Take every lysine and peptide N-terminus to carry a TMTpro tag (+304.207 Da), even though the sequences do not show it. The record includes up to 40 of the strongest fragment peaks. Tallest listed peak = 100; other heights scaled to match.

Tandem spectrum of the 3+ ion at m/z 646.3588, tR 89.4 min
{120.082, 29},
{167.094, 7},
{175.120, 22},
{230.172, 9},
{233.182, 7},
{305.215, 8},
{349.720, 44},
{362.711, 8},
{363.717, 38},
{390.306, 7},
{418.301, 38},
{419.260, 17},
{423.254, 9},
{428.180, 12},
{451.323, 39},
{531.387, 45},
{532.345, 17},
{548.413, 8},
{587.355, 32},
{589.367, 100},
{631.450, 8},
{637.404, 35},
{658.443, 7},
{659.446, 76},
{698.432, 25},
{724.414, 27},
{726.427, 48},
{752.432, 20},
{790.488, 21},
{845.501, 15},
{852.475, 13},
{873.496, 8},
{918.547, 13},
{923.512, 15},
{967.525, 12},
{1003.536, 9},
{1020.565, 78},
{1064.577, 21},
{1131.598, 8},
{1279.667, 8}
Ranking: {"NLGHFPSQDWK": 0.99}
PTMs: only the fixed ones | Molecular formula: C77[13C]14H135N19[15N]4O23 | Theoretical neutral mass: 1936.0452 Da | Precursor error: +4.8 ppm | Intensity explained: 46% | Bond coverage: 9 of 10 | Protein: SURP and G-patch domain-containing protein 2 (Sugp2, Q8CH09) | Protein's organism: Mus musculus | Precursor neutral mass: 1936.055 Da | Residues the ladder does not order: S7-Q8
Fragment annotation: {"b_3": 589.367, "b_4": 726.427, "y_1": 451.323, "b_4²⁺": 363.717, "y_2": 637.404, "immonium F": 120.082, "a_4": 698.432, "y_6": 1064.577, "y_3": 752.432, "b_1": 419.260, "b_2": 532.345, "a_5": 845.501, "internal-PSQD": 428.180, "y_5": 967.525, "b_5": 873.496, "intact tag": 305.215}

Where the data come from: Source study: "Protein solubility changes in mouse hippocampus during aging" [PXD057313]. Taxon: Mus musculus. Recorded for this sample: run type: fraction series; material: hippocampus; fraction: 7. Cleaved with trypsin. MS2 spectra: HCD, acquired on Orbitrap Exploris 480.